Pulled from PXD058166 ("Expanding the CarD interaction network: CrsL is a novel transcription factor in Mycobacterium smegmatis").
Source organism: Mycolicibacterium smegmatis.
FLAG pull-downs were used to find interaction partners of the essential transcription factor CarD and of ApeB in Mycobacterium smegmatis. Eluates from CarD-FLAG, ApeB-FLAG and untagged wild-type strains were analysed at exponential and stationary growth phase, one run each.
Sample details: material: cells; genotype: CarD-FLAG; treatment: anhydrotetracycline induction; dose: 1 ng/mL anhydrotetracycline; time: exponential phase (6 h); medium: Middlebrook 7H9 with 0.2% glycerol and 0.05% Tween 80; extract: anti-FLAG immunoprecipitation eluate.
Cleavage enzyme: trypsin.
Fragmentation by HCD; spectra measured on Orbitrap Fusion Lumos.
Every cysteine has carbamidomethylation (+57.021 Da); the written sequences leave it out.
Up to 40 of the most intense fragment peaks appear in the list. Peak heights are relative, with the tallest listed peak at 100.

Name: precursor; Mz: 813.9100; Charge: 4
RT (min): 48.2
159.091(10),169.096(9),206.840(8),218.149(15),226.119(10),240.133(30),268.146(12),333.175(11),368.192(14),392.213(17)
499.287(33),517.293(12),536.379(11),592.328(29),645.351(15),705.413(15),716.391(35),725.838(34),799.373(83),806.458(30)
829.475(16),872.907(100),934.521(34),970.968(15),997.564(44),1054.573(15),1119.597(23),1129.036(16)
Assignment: HKAVCRDEDPELFFPVGNSGPALAQIADAK, probability 90%
Monoisotopic mass: 3251.6033 Da | Intensity explained: 64% | Source protein: Transcriptional regulator WhiB (whiB1, I7F9Y2) | Protein's organism: Mycolicibacterium smegmatis | Precursor neutral mass: 3251.611 Da | Order not fixed by the main ion series: H1-L12, P15-V16, G17-G20, P21-A22, I26-A27, A29-K30
Ions assigned:
| m/z | ion |
|---|---|
| 169.096 | internal PA |
| 218.149 | y2 |
| 226.119 | internal GPA |
| 333.175 | y3 |
| 368.192 | b6-NH3²⁺ |
| 499.287 | y10²⁺ |
| 517.293 | y5 |
| 645.351 | y6 |
| 716.391 | y7 |
| 725.838 | b12²⁺ |
| 799.373 | b13²⁺ |
| 829.475 | y8 |
| 872.907 | b14²⁺ |
| 970.968 | b16²⁺ |
| 997.564 | y10 |